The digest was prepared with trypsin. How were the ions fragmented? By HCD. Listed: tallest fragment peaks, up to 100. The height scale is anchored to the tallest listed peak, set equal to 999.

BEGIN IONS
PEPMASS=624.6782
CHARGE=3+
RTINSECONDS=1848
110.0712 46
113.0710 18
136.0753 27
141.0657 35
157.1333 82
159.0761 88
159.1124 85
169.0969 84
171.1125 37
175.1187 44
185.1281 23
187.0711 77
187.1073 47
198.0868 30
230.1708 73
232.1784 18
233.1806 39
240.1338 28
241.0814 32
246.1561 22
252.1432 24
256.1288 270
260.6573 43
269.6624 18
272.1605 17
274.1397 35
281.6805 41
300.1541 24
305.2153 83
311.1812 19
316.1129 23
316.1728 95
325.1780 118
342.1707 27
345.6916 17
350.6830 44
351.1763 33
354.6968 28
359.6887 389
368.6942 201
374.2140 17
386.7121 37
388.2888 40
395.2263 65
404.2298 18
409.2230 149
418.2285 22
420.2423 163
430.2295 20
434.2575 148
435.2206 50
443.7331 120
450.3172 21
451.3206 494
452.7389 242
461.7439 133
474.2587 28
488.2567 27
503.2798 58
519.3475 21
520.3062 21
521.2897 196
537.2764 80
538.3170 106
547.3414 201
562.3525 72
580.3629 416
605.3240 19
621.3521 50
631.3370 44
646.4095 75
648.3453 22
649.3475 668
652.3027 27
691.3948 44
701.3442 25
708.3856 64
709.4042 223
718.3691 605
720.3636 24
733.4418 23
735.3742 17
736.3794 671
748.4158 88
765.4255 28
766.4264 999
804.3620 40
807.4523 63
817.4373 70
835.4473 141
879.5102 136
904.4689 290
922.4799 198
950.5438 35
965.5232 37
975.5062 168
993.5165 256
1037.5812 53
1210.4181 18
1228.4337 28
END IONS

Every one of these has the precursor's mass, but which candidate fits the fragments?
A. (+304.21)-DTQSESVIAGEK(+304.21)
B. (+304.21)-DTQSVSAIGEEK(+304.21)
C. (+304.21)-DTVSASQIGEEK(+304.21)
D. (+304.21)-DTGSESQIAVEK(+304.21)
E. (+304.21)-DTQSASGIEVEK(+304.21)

Candidate B: (+304.21)-DTQSVSAIGEEK(+304.21). Totals of matched b and y ions: 6 for A, 14 for B, 8 for C, 4 for D and 6 for E.

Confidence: 99%
Explained peaks: y1 451.3206; y2 580.3629; y3 709.4042; y4 766.4264; y5 879.5102; y6 950.5438; y7 1037.5812; b1 420.2423; b2 521.2897; b3 649.3475; b4 736.3794; b5 835.4473; b6 922.4799; b7 993.5165; y2-18 562.3525; y2-18^2+ 281.6805; y3-18 691.3948; y4-18 748.4158; b2-18 503.2798; b3-18 631.3370; b4-18 718.3691; b5-18 817.4373; b6-18 904.4689; b7-18 975.5062; a3 621.3521; a4 708.3856; a5 807.4523; a7 965.5232; int SA-18 141.0657; int AI-28 157.1333; int SA 159.0761; int SV-28 159.1124; int SV-18 169.0969; int IG 171.1125; int AI 185.1281; int GE 187.0711; int SV 187.1073; int SVS-18 256.1288; int SAI 272.1605; int SVS 274.1397; int IGE 300.1541; int GEE 316.1129; cleaved tag 305.2153